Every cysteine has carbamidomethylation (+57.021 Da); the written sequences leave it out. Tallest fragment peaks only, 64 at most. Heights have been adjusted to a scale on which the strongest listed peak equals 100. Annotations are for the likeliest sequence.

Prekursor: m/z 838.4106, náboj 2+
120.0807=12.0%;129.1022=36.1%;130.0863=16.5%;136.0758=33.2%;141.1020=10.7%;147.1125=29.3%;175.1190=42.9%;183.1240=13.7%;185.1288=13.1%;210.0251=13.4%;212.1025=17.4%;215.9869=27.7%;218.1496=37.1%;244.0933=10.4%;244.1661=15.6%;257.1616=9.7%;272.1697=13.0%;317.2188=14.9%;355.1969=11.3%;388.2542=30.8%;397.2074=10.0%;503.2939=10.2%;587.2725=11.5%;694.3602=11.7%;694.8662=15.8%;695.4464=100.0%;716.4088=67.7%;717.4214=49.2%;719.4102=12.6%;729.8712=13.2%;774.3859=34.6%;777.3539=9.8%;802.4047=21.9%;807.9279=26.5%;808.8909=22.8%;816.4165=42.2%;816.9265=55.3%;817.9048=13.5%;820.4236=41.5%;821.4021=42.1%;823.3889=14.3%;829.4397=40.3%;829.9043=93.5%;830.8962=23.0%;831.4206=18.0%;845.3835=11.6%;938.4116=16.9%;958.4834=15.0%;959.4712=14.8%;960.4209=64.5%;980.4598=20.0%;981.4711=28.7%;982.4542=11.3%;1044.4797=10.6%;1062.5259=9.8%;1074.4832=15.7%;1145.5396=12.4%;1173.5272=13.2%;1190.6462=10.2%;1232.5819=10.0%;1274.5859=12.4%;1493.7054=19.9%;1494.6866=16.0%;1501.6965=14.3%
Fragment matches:
y1+: 175.1190
y4+: 503.2939
y6+: 716.4088
y7+: 831.4206
y10+: 1145.5396
y11+: 1232.5819
y13+: 1493.7054
b1+: 183.1240
b7+: 845.3835
b8+: 960.4209
b10+: 1173.5272
b10++: 587.2725
b11+: 1274.5859
b13+: 1501.6965
y2-NH3+: 257.1616
parent-NH3++: 829.9043
F immonium: 120.0807
Assignment: (+26.02)-RFNSANEDNVTQVR 75%

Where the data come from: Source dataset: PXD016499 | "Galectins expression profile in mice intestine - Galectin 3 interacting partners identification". Material from Mus musculus was analysed. Conditions of this sample: strain: C57BL/6; material: jejunum enterocytes. enzyme=trypsin. MS2 fragmentation method: HCD.